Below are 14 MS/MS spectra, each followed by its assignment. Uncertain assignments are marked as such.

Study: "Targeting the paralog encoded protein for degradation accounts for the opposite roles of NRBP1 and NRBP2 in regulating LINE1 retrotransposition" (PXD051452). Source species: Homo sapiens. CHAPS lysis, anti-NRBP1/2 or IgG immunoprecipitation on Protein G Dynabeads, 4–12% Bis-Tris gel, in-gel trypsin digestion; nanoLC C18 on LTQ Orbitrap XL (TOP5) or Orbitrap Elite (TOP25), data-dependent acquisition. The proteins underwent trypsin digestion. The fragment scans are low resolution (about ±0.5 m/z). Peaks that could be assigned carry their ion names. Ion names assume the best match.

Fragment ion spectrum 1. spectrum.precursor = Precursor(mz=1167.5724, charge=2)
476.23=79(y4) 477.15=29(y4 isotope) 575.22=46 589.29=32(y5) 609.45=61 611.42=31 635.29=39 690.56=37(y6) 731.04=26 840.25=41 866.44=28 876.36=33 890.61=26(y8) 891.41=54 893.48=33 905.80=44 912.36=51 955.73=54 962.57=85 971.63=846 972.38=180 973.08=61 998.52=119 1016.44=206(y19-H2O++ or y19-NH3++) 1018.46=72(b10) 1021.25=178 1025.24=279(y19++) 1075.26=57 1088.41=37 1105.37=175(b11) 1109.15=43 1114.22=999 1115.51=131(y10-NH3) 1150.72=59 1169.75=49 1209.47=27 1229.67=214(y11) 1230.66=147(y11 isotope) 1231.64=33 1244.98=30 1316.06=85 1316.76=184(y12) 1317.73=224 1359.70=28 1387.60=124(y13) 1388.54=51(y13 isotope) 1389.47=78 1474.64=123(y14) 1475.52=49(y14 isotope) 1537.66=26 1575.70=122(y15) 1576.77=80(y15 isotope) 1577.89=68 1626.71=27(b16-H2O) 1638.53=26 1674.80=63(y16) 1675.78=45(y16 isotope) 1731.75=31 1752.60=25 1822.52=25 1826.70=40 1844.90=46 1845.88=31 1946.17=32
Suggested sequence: GEVP[+15.9949]C[+57.0215]TVTSASPLEEATLSELK, likely, 70%

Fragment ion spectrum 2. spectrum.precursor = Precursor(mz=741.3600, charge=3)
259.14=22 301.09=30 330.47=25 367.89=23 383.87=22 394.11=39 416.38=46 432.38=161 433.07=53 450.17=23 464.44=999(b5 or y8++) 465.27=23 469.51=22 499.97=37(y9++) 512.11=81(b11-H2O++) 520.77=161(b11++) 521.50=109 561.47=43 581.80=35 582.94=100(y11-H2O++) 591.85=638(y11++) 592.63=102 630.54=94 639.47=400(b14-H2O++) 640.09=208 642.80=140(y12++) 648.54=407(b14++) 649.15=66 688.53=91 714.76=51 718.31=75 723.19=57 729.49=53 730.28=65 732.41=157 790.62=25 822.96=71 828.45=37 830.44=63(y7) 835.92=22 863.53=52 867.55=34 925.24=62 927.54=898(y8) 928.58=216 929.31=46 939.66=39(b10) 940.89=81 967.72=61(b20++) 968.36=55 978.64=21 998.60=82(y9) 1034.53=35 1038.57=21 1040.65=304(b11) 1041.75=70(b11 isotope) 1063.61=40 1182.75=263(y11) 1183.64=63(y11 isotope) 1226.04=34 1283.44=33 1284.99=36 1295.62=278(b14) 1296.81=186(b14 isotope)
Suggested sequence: AHASPFSGALTPSAPPGPE[+14.0157]M[+15.9949]NR, long shot, 35%

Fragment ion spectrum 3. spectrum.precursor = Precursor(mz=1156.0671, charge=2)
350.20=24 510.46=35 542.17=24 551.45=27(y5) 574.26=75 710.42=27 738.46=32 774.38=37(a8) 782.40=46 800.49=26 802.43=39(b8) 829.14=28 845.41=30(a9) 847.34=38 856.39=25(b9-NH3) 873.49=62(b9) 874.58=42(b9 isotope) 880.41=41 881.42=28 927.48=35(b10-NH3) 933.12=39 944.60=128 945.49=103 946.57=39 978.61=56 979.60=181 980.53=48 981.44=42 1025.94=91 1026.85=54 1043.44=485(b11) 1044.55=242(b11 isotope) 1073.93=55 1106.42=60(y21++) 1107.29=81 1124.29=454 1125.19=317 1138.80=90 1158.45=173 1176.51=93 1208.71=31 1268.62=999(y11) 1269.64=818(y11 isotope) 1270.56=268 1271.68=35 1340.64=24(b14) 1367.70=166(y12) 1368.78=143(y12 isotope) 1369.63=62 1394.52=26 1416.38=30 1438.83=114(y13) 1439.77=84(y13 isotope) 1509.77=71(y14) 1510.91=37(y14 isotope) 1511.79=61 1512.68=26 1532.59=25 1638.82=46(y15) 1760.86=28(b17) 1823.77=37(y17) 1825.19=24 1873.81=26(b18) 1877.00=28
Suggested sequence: VPM[+15.9949]GSGQEAAVPVTW[+3.9949]TEIFSGK, long shot, 35%

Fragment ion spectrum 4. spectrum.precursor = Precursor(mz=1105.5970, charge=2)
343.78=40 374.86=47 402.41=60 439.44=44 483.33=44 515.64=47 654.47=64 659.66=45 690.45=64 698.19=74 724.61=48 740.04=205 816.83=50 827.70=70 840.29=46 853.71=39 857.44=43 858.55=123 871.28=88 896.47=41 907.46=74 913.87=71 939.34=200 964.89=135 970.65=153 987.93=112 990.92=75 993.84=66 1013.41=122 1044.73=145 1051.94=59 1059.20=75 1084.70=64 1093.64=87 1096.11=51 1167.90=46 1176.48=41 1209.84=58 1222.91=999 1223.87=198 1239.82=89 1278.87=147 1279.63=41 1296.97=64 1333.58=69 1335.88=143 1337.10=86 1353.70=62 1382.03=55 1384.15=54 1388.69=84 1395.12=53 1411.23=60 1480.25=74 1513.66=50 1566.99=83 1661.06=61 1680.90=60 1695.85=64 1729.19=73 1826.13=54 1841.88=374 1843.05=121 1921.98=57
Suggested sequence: unassigned

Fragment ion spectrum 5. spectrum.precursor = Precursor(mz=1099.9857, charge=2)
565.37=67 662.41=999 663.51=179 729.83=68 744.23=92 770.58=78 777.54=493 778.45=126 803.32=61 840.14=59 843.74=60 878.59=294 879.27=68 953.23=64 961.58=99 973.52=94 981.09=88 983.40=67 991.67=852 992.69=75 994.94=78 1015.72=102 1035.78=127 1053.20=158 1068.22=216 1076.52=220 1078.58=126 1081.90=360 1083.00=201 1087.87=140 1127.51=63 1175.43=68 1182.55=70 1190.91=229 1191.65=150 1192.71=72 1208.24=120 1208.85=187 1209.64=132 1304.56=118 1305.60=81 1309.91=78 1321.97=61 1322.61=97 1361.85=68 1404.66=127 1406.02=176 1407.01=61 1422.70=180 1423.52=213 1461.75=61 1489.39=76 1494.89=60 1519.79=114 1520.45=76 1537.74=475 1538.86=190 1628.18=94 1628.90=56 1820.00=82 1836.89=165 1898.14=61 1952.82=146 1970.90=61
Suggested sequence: not identified

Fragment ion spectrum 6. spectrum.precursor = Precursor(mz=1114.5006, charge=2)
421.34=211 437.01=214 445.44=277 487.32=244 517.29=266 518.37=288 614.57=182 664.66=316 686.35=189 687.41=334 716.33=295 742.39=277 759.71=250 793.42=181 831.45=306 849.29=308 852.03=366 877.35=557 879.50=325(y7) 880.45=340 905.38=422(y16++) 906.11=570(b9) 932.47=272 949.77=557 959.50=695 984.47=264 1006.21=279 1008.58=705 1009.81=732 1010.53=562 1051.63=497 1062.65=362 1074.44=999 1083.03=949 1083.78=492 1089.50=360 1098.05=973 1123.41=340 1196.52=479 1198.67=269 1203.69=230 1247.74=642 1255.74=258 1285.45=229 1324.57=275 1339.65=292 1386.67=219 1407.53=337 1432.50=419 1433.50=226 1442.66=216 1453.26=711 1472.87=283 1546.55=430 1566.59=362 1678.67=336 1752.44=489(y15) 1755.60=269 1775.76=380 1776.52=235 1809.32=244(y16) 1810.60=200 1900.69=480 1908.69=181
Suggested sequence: AM[+15.9949]LSGPGQ[+0.9840]FAENETNEVNFR, long shot, 35% / AM[+15.9949]LSGPGQFAEN[+0.9840]ETNEVNFR, long shot, 15%
Localization is not certain.

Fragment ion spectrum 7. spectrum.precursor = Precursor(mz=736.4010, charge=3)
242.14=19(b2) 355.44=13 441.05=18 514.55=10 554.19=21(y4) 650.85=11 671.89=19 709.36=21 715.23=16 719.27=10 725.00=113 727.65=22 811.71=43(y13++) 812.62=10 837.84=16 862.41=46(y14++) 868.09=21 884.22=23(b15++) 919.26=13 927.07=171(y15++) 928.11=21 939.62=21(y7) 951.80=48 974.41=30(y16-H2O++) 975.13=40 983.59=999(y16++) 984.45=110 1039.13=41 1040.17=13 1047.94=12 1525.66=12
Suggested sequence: LQLETEIEALKE[+14.0157]ELLFM[+15.9949]K, long shot, 15% / LQLETEIEALKEE[+14.0157]LLFM[+15.9949]K, long shot, 15%
Localization is not certain.

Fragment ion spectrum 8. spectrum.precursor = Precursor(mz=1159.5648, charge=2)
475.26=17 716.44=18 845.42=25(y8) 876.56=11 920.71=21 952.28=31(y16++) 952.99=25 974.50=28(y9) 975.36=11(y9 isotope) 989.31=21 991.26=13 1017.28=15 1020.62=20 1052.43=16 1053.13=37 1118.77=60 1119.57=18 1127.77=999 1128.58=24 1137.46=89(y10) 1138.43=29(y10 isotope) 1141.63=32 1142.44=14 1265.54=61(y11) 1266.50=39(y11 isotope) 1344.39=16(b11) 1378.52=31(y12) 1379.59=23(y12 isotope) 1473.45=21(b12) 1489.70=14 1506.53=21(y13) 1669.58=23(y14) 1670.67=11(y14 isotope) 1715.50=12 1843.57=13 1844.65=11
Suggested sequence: AE[+14.0157]AESM[+15.9949]YQIKYEELQSLAGK, very likely, 85%

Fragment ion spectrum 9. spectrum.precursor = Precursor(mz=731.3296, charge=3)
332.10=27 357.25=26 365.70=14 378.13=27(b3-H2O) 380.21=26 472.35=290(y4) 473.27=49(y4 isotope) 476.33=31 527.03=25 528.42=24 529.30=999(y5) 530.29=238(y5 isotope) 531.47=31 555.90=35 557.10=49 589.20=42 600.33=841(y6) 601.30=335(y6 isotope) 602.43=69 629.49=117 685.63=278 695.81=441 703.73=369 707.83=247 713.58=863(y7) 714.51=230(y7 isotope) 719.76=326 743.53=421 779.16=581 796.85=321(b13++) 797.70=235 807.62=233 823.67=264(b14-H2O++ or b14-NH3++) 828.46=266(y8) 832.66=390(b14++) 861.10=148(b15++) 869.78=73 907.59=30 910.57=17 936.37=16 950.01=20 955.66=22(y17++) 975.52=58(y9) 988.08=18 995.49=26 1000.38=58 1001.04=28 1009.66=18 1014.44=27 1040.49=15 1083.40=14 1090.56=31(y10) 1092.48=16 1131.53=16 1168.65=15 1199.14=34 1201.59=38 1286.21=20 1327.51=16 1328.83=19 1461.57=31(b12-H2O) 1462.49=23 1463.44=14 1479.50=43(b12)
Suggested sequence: EH[+15.9949]INLGC[+57.0215]DM[+15.9949]DFDIAGPSIR, toss-up, 40%

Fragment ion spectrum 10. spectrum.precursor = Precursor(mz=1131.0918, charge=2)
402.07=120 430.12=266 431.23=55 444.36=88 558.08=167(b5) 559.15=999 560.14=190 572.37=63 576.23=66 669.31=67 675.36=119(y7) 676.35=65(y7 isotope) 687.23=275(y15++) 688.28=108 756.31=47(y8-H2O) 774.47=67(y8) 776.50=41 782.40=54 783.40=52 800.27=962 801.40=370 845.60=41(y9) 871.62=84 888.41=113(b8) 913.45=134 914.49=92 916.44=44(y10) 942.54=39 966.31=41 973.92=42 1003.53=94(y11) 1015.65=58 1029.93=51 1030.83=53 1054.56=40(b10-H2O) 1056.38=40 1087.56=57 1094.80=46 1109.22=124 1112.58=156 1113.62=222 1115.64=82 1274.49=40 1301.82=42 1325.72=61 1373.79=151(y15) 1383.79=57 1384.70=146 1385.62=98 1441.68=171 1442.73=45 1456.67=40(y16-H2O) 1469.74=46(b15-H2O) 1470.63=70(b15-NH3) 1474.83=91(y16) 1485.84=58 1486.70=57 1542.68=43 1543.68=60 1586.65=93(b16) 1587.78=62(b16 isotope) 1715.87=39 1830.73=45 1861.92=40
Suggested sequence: [+27.9949]-ADIVMTQTPSSVSAAVGGTVTIK, long shot, 35%

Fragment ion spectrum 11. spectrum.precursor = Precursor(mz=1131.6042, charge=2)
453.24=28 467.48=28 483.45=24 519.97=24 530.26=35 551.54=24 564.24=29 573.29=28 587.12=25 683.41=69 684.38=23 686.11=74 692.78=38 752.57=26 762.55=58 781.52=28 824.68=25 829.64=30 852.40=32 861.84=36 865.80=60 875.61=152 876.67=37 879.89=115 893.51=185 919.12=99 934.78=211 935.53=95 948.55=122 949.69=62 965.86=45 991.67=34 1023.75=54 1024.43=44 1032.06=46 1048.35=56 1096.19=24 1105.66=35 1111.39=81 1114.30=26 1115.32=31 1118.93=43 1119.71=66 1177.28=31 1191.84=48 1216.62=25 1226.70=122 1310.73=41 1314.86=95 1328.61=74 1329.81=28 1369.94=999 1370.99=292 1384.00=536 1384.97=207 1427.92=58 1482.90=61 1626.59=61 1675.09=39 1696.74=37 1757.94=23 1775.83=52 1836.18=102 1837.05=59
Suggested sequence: none found

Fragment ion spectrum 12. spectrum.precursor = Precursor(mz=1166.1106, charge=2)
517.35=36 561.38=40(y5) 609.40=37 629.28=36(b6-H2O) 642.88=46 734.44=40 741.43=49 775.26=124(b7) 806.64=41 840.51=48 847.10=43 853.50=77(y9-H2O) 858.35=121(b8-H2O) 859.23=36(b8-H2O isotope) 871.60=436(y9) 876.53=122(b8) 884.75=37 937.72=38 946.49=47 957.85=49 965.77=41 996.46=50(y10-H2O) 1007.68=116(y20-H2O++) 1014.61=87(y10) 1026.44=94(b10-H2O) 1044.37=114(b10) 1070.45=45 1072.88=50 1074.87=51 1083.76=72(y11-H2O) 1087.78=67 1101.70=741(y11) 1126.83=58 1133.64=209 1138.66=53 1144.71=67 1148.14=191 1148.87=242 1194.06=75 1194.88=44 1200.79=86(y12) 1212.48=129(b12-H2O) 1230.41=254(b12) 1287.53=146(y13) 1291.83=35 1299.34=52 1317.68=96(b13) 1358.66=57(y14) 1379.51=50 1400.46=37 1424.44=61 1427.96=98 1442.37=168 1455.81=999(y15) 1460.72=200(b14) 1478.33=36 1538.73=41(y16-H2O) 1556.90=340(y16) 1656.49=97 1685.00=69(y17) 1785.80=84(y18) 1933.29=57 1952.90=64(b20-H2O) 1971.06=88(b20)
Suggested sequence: ADIVM[+15.9949]TQTPASVSE[+14.0157]PVGGTVTIK, very likely, 90%

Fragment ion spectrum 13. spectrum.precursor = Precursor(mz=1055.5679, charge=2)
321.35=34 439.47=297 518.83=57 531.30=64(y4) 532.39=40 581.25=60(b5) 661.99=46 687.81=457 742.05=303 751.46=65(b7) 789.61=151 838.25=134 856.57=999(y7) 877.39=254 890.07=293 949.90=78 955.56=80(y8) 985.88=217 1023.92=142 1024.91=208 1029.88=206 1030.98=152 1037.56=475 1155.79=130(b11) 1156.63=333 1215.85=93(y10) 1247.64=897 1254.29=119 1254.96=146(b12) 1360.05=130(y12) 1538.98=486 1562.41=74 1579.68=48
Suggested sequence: [+26.0157]-LLEAQVASGFLVDPLNNQR, toss-up, 40%

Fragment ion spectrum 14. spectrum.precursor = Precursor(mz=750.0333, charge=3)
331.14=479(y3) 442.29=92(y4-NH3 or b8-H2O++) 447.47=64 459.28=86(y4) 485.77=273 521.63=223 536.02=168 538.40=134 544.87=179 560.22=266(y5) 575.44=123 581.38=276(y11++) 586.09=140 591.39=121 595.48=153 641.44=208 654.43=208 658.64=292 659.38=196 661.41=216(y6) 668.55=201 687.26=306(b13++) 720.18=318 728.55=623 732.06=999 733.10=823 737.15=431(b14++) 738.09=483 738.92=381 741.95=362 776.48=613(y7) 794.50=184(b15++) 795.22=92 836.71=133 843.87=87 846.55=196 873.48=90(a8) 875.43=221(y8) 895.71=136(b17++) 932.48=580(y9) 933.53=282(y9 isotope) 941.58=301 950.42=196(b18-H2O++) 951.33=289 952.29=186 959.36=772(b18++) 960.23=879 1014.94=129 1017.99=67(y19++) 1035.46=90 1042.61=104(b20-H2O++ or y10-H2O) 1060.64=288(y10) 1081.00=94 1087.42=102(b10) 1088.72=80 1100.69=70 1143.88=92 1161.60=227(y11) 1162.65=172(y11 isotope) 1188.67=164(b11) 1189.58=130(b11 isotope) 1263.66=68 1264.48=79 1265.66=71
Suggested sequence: VNW[+15.9949]KADGNSVTQGVDTTQPSK, likely, 65%